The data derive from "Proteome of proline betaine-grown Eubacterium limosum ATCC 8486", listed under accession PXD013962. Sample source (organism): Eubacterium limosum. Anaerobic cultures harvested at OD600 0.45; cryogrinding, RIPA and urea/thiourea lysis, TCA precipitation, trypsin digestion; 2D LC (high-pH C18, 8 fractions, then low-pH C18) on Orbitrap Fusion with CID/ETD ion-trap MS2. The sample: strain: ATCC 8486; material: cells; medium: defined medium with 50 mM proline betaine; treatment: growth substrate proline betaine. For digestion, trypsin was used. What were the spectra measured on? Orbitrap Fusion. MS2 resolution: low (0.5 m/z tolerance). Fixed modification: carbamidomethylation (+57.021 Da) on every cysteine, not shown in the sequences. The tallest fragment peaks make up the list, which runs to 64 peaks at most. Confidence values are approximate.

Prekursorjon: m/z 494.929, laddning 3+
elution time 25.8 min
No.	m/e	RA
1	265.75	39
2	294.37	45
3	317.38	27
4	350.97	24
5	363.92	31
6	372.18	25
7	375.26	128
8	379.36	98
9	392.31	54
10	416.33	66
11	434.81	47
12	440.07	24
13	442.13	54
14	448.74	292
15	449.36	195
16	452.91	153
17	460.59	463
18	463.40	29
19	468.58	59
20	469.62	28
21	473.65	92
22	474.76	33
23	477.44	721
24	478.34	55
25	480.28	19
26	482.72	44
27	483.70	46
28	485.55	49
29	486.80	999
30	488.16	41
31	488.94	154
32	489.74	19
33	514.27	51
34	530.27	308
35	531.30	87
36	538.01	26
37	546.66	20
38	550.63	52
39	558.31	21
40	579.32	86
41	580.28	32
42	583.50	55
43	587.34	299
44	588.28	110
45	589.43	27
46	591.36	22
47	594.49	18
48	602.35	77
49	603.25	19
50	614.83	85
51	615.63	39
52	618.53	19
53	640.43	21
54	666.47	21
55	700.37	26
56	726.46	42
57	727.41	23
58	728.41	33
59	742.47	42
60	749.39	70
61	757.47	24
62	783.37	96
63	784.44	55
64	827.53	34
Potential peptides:
1) HNDIVFGIGPAGTGK	99%
Formula: C66H103N19O20
Monoisotopic mass: 1481.7627 Da
Backbone bonds with an ion: 6 of 14
Fragment annotation:
m/z 379.36: y9²⁺
m/z 448.74: b8²⁺
m/z 452.91: y10²⁺
m/z 477.44: b9²⁺
m/z 480.28: b4
m/z 488.94: parent-H2O³⁺
m/z 530.27: y6
m/z 531.30: y6+i
m/z 579.32: b5
m/z 580.28: b5+i
m/z 587.34: y7
m/z 588.28: y7+i
m/z 700.37: y8
m/z 726.46: b6
m/z 727.41: b6+i
m/z 757.47: y9
m/z 783.37: b7
m/z 784.44: b7+i